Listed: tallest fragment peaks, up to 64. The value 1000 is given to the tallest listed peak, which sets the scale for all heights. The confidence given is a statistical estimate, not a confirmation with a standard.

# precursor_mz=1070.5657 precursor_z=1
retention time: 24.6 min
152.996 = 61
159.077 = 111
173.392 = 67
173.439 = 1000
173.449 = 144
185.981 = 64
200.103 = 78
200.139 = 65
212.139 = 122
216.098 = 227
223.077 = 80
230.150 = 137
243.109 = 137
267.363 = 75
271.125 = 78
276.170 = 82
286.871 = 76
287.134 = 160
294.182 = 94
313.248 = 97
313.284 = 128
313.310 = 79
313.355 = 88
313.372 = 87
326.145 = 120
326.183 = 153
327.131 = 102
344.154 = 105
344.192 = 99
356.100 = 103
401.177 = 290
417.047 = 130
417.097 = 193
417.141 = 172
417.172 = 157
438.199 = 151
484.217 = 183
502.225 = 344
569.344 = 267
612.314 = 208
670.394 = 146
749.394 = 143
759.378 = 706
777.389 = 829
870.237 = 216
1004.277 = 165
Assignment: SAQNTKFFK 0.99
PTMs: none; Monoisotopic mass: 1069.5556 Da; Error: +2.6 ppm; Intensity explained: 57%; From protein: Microfibrillar-associated protein 1 (MFAP1, P55081); Neutral mass: 1069.558 Da; Residues the ladder does not order: S1-A2, K6-F7, F8-K9
Assigned peaks:
159.08 → b2
200.10 → int. AQ
212.14 → int. TK-H2O
216.10 → int. NT
230.15 → int. TK
243.11 → int. QN
276.17 → y2-H2O
287.13 → b3
294.18 → y2
326.15 → int. QNT-H2O
326.18 → int. NTK-H2O
344.15 → int. QNT
344.19 → int. NTK
401.18 → b4
484.22 → b5-H2O
502.23 → b5
569.34 → y4
612.31 → b6-H2O
670.39 → y5
749.39 → a7
759.38 → b7-H2O
777.39 → b7

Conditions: Sample source (organism): Homo sapiens. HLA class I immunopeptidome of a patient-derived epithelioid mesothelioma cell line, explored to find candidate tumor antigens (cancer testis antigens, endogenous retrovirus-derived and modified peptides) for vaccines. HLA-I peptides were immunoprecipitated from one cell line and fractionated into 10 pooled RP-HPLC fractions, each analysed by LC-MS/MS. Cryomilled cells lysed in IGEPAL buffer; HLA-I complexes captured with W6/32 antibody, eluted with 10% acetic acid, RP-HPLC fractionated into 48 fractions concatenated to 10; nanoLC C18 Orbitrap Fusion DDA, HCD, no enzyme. A protease was not used on the sample before the peptides were measured. Spectrometer: Orbitrap Fusion.